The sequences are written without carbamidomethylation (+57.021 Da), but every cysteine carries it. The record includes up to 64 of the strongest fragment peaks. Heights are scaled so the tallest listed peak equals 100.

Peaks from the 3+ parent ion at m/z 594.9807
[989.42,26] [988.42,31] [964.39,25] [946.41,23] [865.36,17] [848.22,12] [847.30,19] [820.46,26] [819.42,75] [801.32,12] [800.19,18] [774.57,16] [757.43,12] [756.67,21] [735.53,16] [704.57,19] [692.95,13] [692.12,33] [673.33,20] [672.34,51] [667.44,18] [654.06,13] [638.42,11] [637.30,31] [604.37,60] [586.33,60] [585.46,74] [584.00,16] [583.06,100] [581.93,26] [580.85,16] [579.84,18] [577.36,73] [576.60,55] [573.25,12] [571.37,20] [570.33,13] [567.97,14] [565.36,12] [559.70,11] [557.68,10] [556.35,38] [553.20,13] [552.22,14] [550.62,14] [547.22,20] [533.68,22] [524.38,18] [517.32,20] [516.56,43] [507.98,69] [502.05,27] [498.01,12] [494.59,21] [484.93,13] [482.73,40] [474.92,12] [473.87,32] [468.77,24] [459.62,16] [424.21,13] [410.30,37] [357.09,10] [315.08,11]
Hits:
  ELEHIENVFSPLVEK, probability 0.99
Calculated monoisotopic mass: 1781.9200 Da | Precursor mass error: +0.2 ppm | Intensity explained: 28% | Backbone bonds with an ion: 5 of 14 | Protein: 4-hydroxy-3-methylbut-2-en-1-yl diphosphate synthase (ferredoxin), chloroplastic (KP509_17G077300, A0A8T2SWD7)
Fragment matches: 410.30 y7^2; 473.87 b8-18^2; 482.73 b8^2; 516.56 y9^2; 556.35 b9^2; 585.46 y5; 672.34 y6; 673.33 y6+i; 819.42 y7; 820.46 y7+i; 865.36 b7; 964.39 b8

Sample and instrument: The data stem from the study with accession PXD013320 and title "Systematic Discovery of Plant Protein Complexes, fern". The biological source of the sample is Ceratopteris richardii. The proteins underwent trypsin digestion. The instrument was Orbitrap Fusion. Expect fragment mass errors of up to 0.5 m/z.